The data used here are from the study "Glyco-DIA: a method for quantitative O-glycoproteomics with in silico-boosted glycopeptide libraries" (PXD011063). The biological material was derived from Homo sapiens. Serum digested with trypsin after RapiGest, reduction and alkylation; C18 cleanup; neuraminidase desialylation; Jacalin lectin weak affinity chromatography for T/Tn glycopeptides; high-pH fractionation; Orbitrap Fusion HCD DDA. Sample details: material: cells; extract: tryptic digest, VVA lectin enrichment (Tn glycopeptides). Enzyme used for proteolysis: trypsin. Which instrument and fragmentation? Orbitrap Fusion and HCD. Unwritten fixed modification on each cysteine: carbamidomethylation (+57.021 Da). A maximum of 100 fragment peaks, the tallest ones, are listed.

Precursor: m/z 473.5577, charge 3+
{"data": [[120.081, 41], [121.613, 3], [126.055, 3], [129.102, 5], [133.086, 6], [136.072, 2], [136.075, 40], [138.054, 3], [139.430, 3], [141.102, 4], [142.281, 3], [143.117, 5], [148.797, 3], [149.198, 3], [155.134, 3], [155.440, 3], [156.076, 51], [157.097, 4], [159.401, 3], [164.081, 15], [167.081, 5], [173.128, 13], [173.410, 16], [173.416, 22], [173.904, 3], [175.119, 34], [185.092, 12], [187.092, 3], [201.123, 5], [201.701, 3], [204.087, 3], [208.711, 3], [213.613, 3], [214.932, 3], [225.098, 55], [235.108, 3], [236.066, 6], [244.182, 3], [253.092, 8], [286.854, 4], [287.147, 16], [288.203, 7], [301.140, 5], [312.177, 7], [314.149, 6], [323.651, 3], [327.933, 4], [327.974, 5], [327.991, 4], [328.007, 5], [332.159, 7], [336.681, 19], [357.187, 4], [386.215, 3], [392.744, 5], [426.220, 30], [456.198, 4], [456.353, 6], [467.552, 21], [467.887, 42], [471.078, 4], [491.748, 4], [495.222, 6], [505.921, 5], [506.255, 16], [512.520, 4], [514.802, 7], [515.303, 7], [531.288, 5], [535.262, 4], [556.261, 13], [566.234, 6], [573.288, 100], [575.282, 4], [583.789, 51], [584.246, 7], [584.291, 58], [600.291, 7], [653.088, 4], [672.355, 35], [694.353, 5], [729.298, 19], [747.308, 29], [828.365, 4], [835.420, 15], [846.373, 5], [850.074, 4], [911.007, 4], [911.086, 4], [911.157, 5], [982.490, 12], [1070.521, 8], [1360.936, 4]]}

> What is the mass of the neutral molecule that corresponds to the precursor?
That works out to 1417.651 Da: (m/z − 1.00728) × 3.

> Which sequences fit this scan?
{"N[Deamidated]HPSFYVFNHR": "very high"}

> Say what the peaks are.
573.29 y4, 584.29 y9++ isotope, 225.10 a2, 583.79 y9++, 120.08 imm F, 136.08 imm Y, 672.36 y5, 175.12 y1, 426.22 y3, 747.31 b6, 467.55 precursor-H2O+++, 729.30 b6-H2O, 336.68 y5++, 287.15 y4++, 835.42 y6, 556.26 y4-NH3, 982.49 y7, 185.09 int PS, 253.09 b2, 312.18 y2, 332.16 int PSF, 584.25 b5, 566.23 b5-H2O, 495.22 int PSFY, 314.15 int PSF-H2O, 236.07 b2-NH3, 167.08 int PS-H2O, 846.37 b7, 491.75 y7++, 535.26 y8++, 157.10 int PS-CO, 828.37 b7-H2O, 213.61 y3++, 235.11 int SF

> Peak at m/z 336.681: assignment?
Peak m/z 336.681 -> y5++: the last 5 residues (VFNHR), charge 2+.